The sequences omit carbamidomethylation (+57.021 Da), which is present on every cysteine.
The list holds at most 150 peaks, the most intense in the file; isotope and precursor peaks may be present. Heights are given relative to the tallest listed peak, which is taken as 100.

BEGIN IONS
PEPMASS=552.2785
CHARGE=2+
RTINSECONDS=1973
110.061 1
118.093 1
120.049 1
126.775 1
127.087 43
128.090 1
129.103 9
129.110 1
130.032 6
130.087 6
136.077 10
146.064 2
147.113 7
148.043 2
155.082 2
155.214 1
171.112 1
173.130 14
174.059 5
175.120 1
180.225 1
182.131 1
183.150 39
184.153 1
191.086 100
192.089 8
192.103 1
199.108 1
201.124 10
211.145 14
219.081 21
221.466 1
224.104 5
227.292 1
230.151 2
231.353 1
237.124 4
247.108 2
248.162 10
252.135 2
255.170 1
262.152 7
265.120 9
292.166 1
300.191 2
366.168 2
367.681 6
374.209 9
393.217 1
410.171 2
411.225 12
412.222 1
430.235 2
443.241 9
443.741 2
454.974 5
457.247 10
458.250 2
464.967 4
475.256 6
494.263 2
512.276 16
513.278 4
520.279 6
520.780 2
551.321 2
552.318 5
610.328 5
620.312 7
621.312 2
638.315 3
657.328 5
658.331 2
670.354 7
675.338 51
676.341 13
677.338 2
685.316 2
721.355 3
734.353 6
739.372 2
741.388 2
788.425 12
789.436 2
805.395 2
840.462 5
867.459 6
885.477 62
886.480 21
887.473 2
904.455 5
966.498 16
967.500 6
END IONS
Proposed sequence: M[+15.9949]APIYTYTK, probability 99%
Calculated monoisotopic mass: 1102.5369 Da
Matched intensity: 68%
Source protein: 72 kDa type IV collagenase (MMP2, P08253)
Location: 421-429
Neutral mass: 1102.542 Da
Interpreted peaks: {"120.049": "a1", "129.103": "y1-H2O", "130.087": "y1-NH3", "136.077": "immonium Y", "147.113": "y1", "155.082": "b2-CH4SO", "183.150": "int(PI-CO)", "184.153": "int(PI-CO) iso1", "191.086": "a2", "192.089": "a2 iso1", "211.145": "int(PI)", "219.081": "b2", "230.151": "y2-H2O", "237.124": "int(YT-CO)", "247.108": "int(YT-H2O)", "248.162": "y2", "252.135": "b3-CH4SO", "265.120": "int(YT)", "366.168": "int(TYT)", "374.209": "int(PIY)", "393.217": "y3-H2O", "411.225": "y3", "443.241": "y7^2", "443.741": "y7^2 iso1", "475.256": "int(PIYT)", "494.263": "y4-H2O", "512.276": "y4", "513.278": "y4 iso1", "520.279": "p-CH4SO^2", "520.780": "p-CH4SO^2 iso1", "657.328": "y5-H2O", "658.331": "y5-H2O iso1", "675.338": "y5", "676.341": "y5 iso1", "677.338": "y5 iso2", "739.372": "int(PIYTYT)", "788.425": "y6", "789.436": "y6 iso1", "867.459": "y7-H2O", "885.477": "y7", "886.480": "y7 iso1"}

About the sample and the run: The material is from Homo sapiens. Ions fragmented via HCD.